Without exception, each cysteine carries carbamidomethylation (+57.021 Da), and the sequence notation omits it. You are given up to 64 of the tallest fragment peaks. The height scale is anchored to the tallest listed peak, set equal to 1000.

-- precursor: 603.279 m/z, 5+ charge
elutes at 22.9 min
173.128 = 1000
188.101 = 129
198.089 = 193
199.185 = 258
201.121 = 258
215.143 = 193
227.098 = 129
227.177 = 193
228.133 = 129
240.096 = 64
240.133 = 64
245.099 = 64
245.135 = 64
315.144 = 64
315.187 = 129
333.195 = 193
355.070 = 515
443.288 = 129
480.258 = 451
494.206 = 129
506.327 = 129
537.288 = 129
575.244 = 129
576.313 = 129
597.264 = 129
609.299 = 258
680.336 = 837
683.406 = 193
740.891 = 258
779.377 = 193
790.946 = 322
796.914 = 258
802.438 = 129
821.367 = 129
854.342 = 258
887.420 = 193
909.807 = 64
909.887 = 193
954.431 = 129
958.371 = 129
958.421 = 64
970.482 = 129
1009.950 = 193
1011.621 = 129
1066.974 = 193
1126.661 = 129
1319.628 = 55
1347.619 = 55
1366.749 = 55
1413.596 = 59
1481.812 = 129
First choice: TVEDDHPIPEDVHENYQNTVAEFASR [0.90]
Calculated monoisotopic mass: 3011.3533 Da
Matched intensity: 33%
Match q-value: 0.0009
Measured neutral mass: 3011.359 Da
Ions assigned:
  173.128 a2
  680.336 y6
  480.258 y4
  201.121 b2
  609.299 y5
  1009.950 b17 2+
  1066.974 b18 2+
  1347.619 b12

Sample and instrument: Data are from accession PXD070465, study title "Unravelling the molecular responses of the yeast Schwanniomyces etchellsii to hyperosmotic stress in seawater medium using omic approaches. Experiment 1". Protease for the digest: trypsin. The data come from TripleTOF 6600+.